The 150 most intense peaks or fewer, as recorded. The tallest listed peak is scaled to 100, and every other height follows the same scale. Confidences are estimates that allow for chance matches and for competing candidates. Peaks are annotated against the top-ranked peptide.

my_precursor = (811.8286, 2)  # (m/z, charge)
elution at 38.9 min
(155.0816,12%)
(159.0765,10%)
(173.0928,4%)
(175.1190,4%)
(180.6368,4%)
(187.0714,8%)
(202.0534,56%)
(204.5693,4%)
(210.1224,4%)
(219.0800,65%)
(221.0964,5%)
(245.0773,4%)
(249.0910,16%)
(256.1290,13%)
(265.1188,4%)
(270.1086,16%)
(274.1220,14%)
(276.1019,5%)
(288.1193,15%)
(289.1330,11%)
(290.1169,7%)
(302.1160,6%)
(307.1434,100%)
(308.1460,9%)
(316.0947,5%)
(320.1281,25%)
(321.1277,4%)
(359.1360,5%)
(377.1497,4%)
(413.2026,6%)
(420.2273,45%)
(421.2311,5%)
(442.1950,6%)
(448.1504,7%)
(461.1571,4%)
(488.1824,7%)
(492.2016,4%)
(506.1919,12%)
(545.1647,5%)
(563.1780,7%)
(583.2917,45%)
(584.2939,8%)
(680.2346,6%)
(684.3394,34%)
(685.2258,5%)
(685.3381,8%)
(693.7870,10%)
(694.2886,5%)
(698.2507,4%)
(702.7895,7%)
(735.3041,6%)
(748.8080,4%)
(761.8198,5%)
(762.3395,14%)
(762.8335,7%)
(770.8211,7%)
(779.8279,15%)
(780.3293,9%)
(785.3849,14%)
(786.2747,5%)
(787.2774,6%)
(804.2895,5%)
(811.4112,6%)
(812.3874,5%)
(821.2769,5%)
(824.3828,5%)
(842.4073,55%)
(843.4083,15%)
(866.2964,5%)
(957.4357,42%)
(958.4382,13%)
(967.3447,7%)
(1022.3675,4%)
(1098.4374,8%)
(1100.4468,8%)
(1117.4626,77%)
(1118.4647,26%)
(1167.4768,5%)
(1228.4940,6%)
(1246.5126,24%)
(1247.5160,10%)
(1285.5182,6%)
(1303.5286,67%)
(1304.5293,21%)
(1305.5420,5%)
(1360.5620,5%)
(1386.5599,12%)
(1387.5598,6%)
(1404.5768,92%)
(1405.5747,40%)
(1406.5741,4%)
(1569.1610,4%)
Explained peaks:
y2 +C(cam)K 307.1434
y3 +L 420.2273
y4 +Y 583.2917
y5 +T 684.3394
y6 +T 785.3849
y7 +G 842.4073
y8 +D 957.4357
y9 +C(cam) 1117.4626
y10 +E 1246.5126
y11 +G 1303.5286
y12 +T 1404.5768
y12(2+) 702.7895
b2 +AM(ox) 219.0800
b3 +T 320.1281
b4 +G 377.1497
b5 +E 506.1919
y2-H2O 289.1330
y2-NH3 290.1169
y9-NH3 1100.4468
y10-H2O 1228.4940
y11-H2O 1285.5182
y12-H2O 1386.5599
y12-H2O(2+) 693.7870
b2-CH4SO 155.0816
b3-CH4SO 256.1290
b3-H2O 302.1160
b4-H2O 359.1360
b5-CH4SO 442.1950
b5-H2O 488.1824
parent-CH4SO(2+) 779.8279
int TG 159.0765
int GE 187.0714
int M(ox)T-CO 221.0964
int M(ox)T 249.0910
int TY 265.1188
int TGE-H2O 270.1086
int LC(cam) 274.1220
int TGE 288.1193
int TGEC(cam) 448.1504
y2 iso1 308.1460
y3 iso1 421.2311
y4 iso1 584.2939
y5 iso1 685.3381
y12-H2O(2+) iso1 694.2886
parent-CH4SO(2+) iso1 780.3293
y7 iso1 843.4083
y8 iso1 958.4382
y9 iso1 1118.4647
y10 iso1 1247.5160
y11 iso1 1304.5293
y11 iso2 1305.5420
y12-H2O iso1 1387.5598
y12 iso1 1405.5747
y12 iso2 1406.5741
Match: AM(ox)TGEC(cam)DGTTYLC(cam)K, probability 99%
Chemical formula: C64H103N17O26S3 | Bond coverage: 11 of 13 | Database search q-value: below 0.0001 | Measured neutral mass: 1621.643 Da

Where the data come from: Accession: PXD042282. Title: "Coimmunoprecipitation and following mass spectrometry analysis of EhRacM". Source species: Entamoeba histolytica HM-1:IMSS. Experimental condition: strain: HM-1:IMSS; material: trophozoites; genotype: HA-EhRacM overexpression; treatment: DSP crosslinking; medium: BIS medium; extract: anti-HA co-immunoprecipitation eluate. Protein cleavage by trypsin. Instrument = Orbitrap Fusion Lumos.